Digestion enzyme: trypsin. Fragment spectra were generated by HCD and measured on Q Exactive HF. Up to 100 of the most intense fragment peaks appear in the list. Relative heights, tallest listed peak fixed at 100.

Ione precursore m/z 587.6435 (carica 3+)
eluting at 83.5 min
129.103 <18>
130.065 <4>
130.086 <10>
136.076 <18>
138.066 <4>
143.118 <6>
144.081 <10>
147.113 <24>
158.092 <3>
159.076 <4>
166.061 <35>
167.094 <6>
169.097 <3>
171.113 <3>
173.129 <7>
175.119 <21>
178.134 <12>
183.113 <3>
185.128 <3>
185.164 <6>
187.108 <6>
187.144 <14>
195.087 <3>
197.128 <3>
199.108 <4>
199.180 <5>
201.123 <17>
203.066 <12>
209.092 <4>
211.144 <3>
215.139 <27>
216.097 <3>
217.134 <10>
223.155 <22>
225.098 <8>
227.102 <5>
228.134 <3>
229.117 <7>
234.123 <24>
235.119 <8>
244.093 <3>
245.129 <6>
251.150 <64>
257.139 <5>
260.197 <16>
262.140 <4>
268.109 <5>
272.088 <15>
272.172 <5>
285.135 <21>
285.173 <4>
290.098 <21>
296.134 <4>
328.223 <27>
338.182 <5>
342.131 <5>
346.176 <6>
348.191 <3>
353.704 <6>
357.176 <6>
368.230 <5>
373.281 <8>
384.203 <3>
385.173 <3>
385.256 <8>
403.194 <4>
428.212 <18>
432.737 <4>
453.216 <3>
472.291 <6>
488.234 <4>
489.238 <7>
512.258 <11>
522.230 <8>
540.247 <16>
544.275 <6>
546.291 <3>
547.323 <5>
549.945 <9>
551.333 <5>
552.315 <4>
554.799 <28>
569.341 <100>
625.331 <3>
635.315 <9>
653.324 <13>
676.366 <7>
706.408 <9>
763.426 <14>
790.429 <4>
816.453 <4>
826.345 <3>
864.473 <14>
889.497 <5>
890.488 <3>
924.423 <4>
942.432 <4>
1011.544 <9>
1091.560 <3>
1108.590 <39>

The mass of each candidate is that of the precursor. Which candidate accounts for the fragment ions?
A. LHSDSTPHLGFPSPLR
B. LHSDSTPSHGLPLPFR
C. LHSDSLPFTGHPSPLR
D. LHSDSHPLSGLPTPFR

Final answer: C, LHSDSLPFTGHPSPLR. Matched b and y ions: 9 for A, 5 for B, 18 for C and 5 for D.

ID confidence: 0.99
Fragment matches: 175.119 = y1, 385.256 = y3, 472.291 = y4, 569.341 = y5, 285.173 = y5²⁺, 706.408 = y6, 353.704 = y6²⁺, 763.426 = y7, 864.473 = y8, 432.737 = y8²⁺, 1011.544 = y9, 1108.590 = y10, 554.799 = y10²⁺, 549.945 = y15³⁺, 251.150 = b2, 338.182 = b3, 453.216 = b4, 540.247 = b5, 653.324 = b6, 158.092 = y1-NH3, 368.230 = y3-NH3, 228.134 = y4-NH3²⁺, 551.333 = y5-H2O, 552.315 = y5-NH3, 1091.560 = y10-NH3, 546.291 = y10-NH3²⁺, 522.230 = b5-H2O, 635.315 = b6-H2O, 223.155 = a2, 625.331 = a6, 159.076 = int TG, 167.094 = int GH-CO, 173.129 = int SL-CO, 183.113 = int SL-H2O, 195.087 = int GH, 201.123 = int SL, 203.066 = int SD, 211.144 = int LP, 217.134 = int PF-CO, 225.098 = int HS, 235.119 = int HP, 245.129 = int PF, 272.088 = int SDS-H2O, 290.098 = int SDS, 296.134 = int TGH, 346.176 = int PFT